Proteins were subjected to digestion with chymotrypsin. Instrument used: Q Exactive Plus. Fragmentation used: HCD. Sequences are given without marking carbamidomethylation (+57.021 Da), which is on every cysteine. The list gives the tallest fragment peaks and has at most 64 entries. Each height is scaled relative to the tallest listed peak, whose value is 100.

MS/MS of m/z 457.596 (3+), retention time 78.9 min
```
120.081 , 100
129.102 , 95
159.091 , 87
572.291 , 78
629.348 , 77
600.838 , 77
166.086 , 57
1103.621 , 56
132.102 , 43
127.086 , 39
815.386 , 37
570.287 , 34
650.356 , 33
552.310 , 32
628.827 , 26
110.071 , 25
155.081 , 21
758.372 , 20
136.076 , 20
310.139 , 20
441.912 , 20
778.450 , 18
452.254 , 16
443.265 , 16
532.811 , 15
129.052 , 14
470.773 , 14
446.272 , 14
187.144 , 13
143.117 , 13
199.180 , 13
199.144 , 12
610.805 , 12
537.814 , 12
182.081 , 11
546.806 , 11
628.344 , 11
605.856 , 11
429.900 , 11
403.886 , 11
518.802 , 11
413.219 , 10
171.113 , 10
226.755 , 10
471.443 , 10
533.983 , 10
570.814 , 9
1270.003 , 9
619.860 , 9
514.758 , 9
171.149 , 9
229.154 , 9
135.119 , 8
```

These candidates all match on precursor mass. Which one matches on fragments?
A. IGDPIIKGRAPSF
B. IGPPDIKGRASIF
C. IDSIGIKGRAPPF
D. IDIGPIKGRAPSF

Option: B; peptide: IGPPDIKGRASIF. Matched b and y ion counts: 4 for A, 10 for B, 3 for C and 2 for D.

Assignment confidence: firm
Labelled peaks: 120.081 imm. F; 629.348 y12^2+; 600.838 y11^2+; 166.086 y1; 1103.621 y10; 650.356 y6; 552.310 y10^2+; 310.139 int PPD; 778.450 b8; 446.272 y8^2+; 143.117 a2; 537.814 b11-H2O^2+; 546.806 b11^2+; 171.113 b2